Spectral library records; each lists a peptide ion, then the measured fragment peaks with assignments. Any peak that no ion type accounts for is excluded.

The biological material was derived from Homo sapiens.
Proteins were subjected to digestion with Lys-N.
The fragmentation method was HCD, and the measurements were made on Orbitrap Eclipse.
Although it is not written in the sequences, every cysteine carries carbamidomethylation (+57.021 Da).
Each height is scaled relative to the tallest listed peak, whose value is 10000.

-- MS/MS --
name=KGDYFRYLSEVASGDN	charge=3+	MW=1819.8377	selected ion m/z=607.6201
m/z (Th)	Intensity	ion
120.080	4700	Imm-F
133.060	10000	y1
136.075	1632	Imm-Y
145.061	1339	internal-SG
159.076	856	internal-AS
186.122	549	b2
217.081	826	internal-SE
230.077	736	y2-H2O
231.060	773	y2-NH3
248.089	1566	y2
260.087	1654	internal-SGD
287.098	757	y3-H2O
301.149	688	b3
375.115	671	y4-NH3
522.271	834	b8²⁺
565.780	843	b9²⁺
621.299	1843	b10-H2O²⁺
621.793	1447	b10-NH3²⁺
630.303	6313	b10²⁺
679.837	3516	b11²⁺
715.356	1382	b12²⁺
715.860	1772	b12²⁺ 13C
844.905	920	b15²⁺
845.404	1053	b15²⁺ 13C
1113.535	710	b9-NH3
1259.604	2279	b10
1260.614	2507	b10 13C
Est. probability: 0.99